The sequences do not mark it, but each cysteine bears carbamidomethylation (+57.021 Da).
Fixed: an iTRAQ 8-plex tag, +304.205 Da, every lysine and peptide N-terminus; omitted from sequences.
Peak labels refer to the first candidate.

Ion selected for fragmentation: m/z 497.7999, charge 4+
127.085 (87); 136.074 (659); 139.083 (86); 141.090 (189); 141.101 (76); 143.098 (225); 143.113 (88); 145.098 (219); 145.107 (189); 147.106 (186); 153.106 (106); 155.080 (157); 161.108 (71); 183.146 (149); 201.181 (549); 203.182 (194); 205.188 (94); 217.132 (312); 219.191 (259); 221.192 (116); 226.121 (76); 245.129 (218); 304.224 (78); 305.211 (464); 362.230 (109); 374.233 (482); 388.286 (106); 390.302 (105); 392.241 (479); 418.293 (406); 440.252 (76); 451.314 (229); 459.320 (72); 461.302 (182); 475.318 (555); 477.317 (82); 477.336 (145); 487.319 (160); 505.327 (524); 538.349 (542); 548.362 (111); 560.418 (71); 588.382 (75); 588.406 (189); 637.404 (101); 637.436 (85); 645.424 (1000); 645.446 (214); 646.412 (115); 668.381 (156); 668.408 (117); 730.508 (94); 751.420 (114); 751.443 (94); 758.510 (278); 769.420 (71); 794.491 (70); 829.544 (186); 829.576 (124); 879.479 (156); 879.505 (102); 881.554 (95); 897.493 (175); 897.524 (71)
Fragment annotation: 451.314 y1, 538.349 y2, 637.404 y3, 392.241 b1, 505.327 b2, 668.381 b3, 769.420 b4, 897.493 b6, 487.319 b2-H2O, 751.420 b4-H2O, 879.479 b6-H2O, 477.336 a2, 136.074 imm. Y, 305.211 whole tag
Best match: SLYTAGPLPFVSK
P(correct): 99%
Molecular formula: C80[13C]14H150N20[15N]2O24
Calculated monoisotopic mass: 1987.1604 Da
Precursor mass error: +5.1 ppm
Share of listed intensity explained: 31%
Bonds covered: 8 of 12
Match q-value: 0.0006
Observed mass: 1987.170 Da
Stretches of unproven order: A5-G6, P7-F10

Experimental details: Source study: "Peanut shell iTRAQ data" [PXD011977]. Sample origin: Arachis hypogaea. Experimental condition: run type: fraction series; material: shell; extract: high-pH reversed-phase peptide fraction; itraq channels: mixed treatment conditions. Proteins were proteolysed with trypsin. What were the spectra measured on? TripleTOF 5600.